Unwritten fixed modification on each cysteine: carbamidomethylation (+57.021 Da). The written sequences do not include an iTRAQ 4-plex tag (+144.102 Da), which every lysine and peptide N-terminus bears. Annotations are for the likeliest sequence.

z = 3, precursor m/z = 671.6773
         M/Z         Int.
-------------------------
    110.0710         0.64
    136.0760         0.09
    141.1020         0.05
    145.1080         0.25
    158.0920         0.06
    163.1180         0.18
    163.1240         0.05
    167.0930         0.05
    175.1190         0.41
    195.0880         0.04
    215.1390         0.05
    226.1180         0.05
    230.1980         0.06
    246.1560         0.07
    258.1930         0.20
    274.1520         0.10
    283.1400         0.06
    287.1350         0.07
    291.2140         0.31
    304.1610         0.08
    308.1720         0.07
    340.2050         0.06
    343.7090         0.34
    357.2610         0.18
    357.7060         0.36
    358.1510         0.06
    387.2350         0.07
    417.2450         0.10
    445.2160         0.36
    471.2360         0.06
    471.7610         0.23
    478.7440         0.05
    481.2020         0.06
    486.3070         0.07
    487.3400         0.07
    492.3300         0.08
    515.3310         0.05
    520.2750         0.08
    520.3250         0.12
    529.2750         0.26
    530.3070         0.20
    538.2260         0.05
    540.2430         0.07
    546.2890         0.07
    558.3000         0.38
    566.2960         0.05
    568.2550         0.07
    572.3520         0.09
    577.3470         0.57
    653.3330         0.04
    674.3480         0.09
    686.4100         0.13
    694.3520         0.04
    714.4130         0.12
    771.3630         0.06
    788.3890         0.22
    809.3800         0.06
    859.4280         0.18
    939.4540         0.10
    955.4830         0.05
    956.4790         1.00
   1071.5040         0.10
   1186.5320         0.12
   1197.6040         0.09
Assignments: 175.1190 (y1 +R); 304.1610 (y2 +E); 417.2450 (y3 +I); 546.2890 (y4 +E); 674.3480 (y5 +Q); 788.3890 (y6 +N); 859.4280 (y7 +A); 956.4790 (y8 +P); 478.7440 (y8++); 1071.5040 (y9 +D); 1186.5320 (y10 +D); 258.1930 (b1 +I); 357.2610 (b2 +V); 520.3250 (b3 +Y); 577.3470 (b4 +G); 357.7060 (b5++ +H); 471.7610 (b7++ +LD); 529.2750 (b8++ +D); 158.0920 (y1-NH3); 287.1350 (y2-NH3); 771.3630 (y6-NH3); 939.4540 (y8-NH3); 520.2750 (b8-H2O++); 230.1980 (a1); 492.3300 (a3); 167.0930 (int GH-CO); 195.0880 (int GH); 283.1400 (int PAN); 308.1720 (int GHL); 358.1510 (int YGH); 471.2360 (int YGHL); 481.2020 (int HLDD); 540.2430 (int PANQE); 110.0710 (imm(H)); 136.0760 (imm(Y)); 145.1080 (cleaved tag)
Hits:
  IVYGHLDDPANQEIER (confidence 99%)
Mass error: +0.8 ppm | Protein match: Aconitate hydratase, mitochondrial (Aco2, Q99KI0) | Position in protein: 69-84 | Observed mass: 2012.010 Da | Residues the ladder does not order: none

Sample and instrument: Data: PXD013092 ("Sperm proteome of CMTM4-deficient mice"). Organism(s): Mus musculus. The sample: material: sperm; itraq mix: Cmtm4 knockout and wild type. The proteins underwent trypsin digestion. The spectra were recorded on Q Exactive.